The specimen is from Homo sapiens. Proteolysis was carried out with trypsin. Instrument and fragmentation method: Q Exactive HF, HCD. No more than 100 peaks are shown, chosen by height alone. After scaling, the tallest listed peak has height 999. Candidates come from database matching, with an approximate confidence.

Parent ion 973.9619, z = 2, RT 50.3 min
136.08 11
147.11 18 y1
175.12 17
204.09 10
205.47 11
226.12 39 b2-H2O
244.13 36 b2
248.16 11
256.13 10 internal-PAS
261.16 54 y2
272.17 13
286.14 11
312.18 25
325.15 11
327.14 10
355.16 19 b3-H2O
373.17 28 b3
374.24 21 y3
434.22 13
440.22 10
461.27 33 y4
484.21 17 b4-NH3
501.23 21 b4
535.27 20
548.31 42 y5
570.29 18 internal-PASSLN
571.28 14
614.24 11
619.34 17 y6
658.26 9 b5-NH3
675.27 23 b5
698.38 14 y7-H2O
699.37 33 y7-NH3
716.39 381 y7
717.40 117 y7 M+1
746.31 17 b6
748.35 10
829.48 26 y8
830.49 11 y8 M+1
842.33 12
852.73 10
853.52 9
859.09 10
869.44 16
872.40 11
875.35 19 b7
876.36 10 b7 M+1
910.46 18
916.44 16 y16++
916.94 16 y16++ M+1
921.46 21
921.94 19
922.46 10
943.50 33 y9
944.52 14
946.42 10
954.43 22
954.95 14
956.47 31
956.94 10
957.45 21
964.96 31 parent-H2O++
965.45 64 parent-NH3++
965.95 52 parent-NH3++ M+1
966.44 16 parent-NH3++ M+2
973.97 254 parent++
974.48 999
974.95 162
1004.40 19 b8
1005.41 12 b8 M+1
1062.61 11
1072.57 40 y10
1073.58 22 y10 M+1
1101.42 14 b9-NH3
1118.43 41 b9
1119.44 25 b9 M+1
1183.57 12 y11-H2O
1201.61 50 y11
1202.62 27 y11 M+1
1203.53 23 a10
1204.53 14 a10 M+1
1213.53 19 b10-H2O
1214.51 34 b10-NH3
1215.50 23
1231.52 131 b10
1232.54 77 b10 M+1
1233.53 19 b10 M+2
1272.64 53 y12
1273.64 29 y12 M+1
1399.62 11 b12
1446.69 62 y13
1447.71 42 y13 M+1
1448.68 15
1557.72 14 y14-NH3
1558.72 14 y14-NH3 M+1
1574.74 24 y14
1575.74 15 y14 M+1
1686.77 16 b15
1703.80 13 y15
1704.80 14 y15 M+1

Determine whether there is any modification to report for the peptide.
Yes. Mods: propionamide on C5.

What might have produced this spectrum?
DKEQC(pam)AEENIPASSLNK
Certainty: 90%
Could also be: none

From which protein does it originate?
Integrator complex subunit 6 (INTS6, Q9UL03), residues 779 to 795.

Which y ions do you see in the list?
y1, y2, y3, y4, y5, y6, y7, y8, y9, y10, y11, y12, y13, y14, y15 and y16.